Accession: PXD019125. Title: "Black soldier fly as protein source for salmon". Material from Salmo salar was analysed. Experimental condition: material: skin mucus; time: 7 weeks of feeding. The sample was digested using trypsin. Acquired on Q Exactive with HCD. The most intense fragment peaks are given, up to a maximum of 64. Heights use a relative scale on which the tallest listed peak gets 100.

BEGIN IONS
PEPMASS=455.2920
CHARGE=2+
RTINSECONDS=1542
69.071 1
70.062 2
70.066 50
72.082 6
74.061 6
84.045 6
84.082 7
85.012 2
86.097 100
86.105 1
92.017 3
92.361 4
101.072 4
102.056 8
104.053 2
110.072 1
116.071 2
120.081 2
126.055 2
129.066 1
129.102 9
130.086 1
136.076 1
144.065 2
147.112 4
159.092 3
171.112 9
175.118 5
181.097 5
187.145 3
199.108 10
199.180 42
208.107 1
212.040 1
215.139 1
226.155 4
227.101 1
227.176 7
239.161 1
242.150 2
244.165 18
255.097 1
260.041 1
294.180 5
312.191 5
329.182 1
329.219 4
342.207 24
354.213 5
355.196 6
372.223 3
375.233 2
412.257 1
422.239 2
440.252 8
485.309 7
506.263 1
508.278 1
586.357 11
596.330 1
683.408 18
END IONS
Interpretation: IIPTIQPK
Estimated confidence: confident, 99%
Chemical formula: C43H76N10O11; Calculated mass: 908.5695 Da; Share of listed intensity explained: 84%; Bond coverage: 6 of 7; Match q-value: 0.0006; Observed mass: 908.569 Da; Residues the ladder does not order: none
Peaks accounted for: 70.066 = P immonium, 84.045 = Q-NH3 immonium, 84.082 = K-NH3 immonium, 86.097 = L/I immonium, 101.072 = Q immonium, 129.102 = y1-H2O, 130.086 = y1-NH3, 147.112 = y1, 171.112 = int(PT-CO), 181.097 = int(PT-H2O), 187.145 = int(TI-CO), 199.108 = int(PT), 199.180 = a2, 215.139 = int(TI), 226.155 = y2-H2O, 227.176 = b2, 242.150 = int(IQ), 244.165 = y2, 294.180 = int(IPT-H2O), 312.191 = int(IPT), 342.207 = y6++, 354.213 = y3-H2O, 355.196 = y3-NH3, 372.223 = y3, 440.252 = int(PTIQ), 485.309 = y4, 586.357 = y5, 683.408 = y6